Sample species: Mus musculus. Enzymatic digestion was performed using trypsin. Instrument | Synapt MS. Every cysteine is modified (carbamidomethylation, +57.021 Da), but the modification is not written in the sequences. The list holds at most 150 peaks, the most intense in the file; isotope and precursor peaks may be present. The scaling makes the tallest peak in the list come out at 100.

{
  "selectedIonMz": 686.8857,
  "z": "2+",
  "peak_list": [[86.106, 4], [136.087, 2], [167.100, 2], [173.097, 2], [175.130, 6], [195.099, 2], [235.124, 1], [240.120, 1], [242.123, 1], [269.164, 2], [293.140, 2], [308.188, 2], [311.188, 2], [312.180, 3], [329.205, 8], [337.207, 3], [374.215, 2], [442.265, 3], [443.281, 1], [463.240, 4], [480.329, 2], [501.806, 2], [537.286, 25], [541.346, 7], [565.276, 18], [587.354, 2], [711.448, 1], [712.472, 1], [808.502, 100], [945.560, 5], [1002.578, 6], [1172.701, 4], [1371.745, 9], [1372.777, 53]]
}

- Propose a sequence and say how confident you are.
  AEGLGHPAVVLPGR 99%

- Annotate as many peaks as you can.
  808.50 is y(8), 1372.78 is p, 565.28 is b(6), 329.21 is y(3), 541.35 is y(5), 1002.58 is y(10), 945.56 is y(9), 1172.70 is y(12), 442.27 is y(4), 173.10 is a(2), 501.81 is y(10)^2, 711.45 is y(7)

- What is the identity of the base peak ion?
  That's y(8) at m/z 808.502, in other words the last 8 residues (PAVVLPGR), charge 1+.

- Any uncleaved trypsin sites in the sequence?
  None were missed.

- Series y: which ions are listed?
  y3, y4, y5, y7, y8, y9, y10 and y12.

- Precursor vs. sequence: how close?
  Theory gives m/z 686.8884; the error is then -4.0 ppm.